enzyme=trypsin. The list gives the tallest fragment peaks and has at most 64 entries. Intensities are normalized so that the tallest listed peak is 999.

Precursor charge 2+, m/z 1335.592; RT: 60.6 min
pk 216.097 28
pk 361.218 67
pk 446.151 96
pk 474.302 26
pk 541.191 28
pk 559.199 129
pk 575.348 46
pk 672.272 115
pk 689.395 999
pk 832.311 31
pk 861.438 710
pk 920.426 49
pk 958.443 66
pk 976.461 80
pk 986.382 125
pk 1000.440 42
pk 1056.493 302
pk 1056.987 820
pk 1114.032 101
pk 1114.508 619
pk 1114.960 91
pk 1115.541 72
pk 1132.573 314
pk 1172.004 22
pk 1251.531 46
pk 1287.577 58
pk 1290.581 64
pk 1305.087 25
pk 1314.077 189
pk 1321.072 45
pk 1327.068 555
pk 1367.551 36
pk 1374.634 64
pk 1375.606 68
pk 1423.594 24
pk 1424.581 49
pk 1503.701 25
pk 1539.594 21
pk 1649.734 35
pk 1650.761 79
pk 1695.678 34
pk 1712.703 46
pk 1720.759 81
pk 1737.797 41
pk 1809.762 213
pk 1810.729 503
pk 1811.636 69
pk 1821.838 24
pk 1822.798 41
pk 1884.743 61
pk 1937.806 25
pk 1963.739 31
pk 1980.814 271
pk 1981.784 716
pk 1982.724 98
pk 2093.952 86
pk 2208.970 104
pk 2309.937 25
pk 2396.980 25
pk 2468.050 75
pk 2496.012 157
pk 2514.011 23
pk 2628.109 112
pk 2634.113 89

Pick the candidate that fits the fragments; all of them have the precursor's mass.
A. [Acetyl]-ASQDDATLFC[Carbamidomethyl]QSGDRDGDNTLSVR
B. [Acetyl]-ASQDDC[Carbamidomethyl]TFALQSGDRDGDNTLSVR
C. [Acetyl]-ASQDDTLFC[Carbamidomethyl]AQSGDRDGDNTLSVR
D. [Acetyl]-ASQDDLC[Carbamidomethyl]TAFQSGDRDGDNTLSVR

Choice D ([Acetyl]-ASQDDLC[Carbamidomethyl]TAFQSGDRDGDNTLSVR). b and y ions matched in the spectrum: 15 for A, 15 for B, 15 for C and 18 for D.

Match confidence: 99%
Labelled peaks: y6+ 689.395; b18+ 1981.784; y8+ 861.438; precursor-NH3++ 1327.068; y10+ 1132.573; y19++ 1056.493; b16+ 1809.762; b23+ 2496.012; b5+ 559.199; b9-H2O+ 986.382; b6+ 672.272; y20-H2O+ 2208.970; internal-SQDD 446.151; y19-H2O+ 2093.952; y16-NH3+ 1720.759; y9+ 976.461; a23+ 2468.050; y10-NH3+ 1115.541; y3+ 361.218; y9-H2O+ 958.443; y13-NH3+ 1374.634; y12-NH3+ 1287.577; y5+ 575.348; y16+ 1737.797; y15-NH3+ 1649.734; b18-H2O+ 1963.739; b7+ 832.311; b5-H2O+ 541.191; internal-SQ 216.097; y4+ 474.302; b21+ 2309.937; b22+ 2396.980; b13+ 1423.594; y17-NH3+ 1821.838